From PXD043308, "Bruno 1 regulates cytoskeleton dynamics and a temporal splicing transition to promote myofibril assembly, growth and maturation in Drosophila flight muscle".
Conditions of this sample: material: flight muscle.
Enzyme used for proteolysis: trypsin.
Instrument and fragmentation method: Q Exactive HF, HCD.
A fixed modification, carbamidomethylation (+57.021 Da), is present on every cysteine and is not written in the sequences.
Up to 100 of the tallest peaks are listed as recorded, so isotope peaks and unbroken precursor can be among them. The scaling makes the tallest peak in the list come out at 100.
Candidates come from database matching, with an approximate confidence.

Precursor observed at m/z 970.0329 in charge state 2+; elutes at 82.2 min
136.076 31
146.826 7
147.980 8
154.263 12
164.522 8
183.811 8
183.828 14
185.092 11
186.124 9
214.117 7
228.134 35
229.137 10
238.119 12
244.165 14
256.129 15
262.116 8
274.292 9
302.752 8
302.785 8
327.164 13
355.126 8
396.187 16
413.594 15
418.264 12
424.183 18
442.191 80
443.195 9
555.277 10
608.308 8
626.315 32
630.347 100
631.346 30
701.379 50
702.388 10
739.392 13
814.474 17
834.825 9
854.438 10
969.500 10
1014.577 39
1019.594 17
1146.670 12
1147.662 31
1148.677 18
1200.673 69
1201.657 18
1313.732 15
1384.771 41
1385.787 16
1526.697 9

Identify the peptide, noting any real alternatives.
1. PSAADIAIWSLLAPDGTLK (very strong)

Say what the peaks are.
630.347 [y6], 442.191 [b5], 1200.673 [y11], 701.379 [y7], 1384.771 [y13], 1014.577 [y10], 228.134 [a3], 626.315 [b7], 631.346 [y6 iso1], 424.183 [b5-H2O], 814.474 [y8], 256.129 [b3], 1313.732 [y12], 739.392 [b8], 327.164 [b4], 238.119 [b3-H2O], 418.264 [y4], 185.092 [b2], 702.388 [y7 iso1], 229.137 [a3 iso1], 555.277 [b6], 443.195 [b5 iso1], 608.308 [b7-H2O]

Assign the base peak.
The annotation at m/z 630.347 is y6, which stands for the last 6 residues (PDGTLK), charge 1+.